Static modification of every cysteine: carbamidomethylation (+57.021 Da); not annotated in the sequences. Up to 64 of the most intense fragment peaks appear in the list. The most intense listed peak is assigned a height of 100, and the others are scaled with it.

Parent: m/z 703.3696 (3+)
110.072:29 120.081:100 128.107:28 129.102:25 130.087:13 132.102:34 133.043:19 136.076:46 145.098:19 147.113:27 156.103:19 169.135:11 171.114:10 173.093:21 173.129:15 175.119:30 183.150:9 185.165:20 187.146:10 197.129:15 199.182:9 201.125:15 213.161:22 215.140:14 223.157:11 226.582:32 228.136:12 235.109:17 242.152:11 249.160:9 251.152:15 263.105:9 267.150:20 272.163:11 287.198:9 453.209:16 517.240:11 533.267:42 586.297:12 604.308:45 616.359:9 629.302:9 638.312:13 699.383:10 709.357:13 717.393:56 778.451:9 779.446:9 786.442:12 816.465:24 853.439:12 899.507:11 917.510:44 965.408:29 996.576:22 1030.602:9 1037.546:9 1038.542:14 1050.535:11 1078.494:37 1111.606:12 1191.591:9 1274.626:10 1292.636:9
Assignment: HLSDPFGN(-nh3)NLLTVIAGTAER
Probability correct: 0.35
Could also be: HLSDPFGNN(-nh3)LLTVIAGTAER - 0.35
The peaks do not settle the modification site.
What each peak is (first sequence): 110.072 (immonium H), 120.081 (immonium F), 145.098 (int TA-CO), 173.093 (int TA), 173.129 (int LS-CO), 175.119 (y1), 185.165 (int VI-CO), 187.146 (int LT-CO), 197.129 (int LT-H2O), 201.125 (int LS), 213.161 (int VI), 215.140 (int LT), 223.157 (a2), 228.136 (int NL), 242.152 (int IAG), 251.152 (b2), 453.209 (b4), 533.267 (y5), 586.297 (y6-H2O), 604.308 (y6), 638.312 (b12-NH3^2), 699.383 (y7-H2O), 717.393 (y7), 816.465 (y8), 899.507 (y9-H2O), 917.510 (y9), 965.408 (b9), 1030.602 (y10), 1078.494 (b10), 1191.591 (b11), 1274.626 (b12-H2O), 1292.636 (b12)

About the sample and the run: Sampled organism(s): Arabidopsis thaliana. Conditions of this sample: strain: Col-0; genotype: wild type; treatment: 15N metabolic labelling. Proteins were subjected to digestion with trypsin. Precursors were fragmented using HCD; instrument: Orbitrap Exploris 240.